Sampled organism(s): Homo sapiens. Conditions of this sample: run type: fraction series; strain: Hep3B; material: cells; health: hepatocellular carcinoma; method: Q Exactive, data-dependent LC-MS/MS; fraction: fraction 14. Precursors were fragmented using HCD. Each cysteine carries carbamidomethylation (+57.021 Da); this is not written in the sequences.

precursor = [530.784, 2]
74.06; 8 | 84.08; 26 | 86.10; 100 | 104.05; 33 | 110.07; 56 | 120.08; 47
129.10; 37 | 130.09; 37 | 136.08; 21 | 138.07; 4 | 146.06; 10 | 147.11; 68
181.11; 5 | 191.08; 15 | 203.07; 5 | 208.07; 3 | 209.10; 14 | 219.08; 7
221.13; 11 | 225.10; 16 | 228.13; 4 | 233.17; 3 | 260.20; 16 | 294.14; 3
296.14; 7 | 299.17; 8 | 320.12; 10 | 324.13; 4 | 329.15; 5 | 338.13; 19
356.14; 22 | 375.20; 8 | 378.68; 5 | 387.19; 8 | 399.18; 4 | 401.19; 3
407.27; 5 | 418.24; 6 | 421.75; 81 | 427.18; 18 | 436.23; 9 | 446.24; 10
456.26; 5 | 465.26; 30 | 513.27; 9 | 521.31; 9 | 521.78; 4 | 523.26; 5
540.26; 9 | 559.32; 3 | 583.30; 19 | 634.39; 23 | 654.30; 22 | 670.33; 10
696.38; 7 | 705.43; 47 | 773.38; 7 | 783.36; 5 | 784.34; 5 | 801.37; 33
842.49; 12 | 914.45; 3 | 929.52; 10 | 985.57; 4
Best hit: MSHALNFIK (0.99)
Modified residues: none
Elemental formula: C48H77N13O12S
Calculated monoisotopic mass: 1059.5535 Da
Matched intensity: 85%
Backbone bonds with an ion: 8 of 8
Source protein: Villin-1 (VIL1, P09327)
Protein positions: 312-320
Protein's organism: Homo sapiens
Observed mass: 1059.553 Da
Annotated peaks: 84.08 -> imm. K-17; 86.10 -> imm. L/I; 104.05 -> imm. M; 110.07 -> imm. H; 120.08 -> imm. F; 129.10 -> y1-18; 130.09 -> y1-17; 147.11 -> y1; 181.11 -> int(HA-28); 191.08 -> a2; 209.10 -> int(HA); 219.08 -> b2; 225.10 -> int(SH); 228.13 -> int(LN); 260.20 -> y2; 296.14 -> int(SHA); 299.17 -> int(ALN); 338.13 -> b3-18; 356.14 -> b3; 375.20 -> int(LNF); 399.18 -> a4; 401.19 -> b7(2+); 407.27 -> y3; 421.75 -> y7(2+); 427.18 -> b4; 436.23 -> int(HALN); 446.24 -> int(ALNF); 456.26 -> y8-18(2+); 465.26 -> y8(2+); 521.31 -> y4; 521.78 -> precursor-18(2+); 540.26 -> b5; 634.39 -> y5; 654.30 -> b6; 705.43 -> y6; 773.38 -> a7; 783.36 -> b7-18; 784.34 -> b7-17; 801.37 -> b7; 842.49 -> y7; 914.45 -> b8; 929.52 -> y8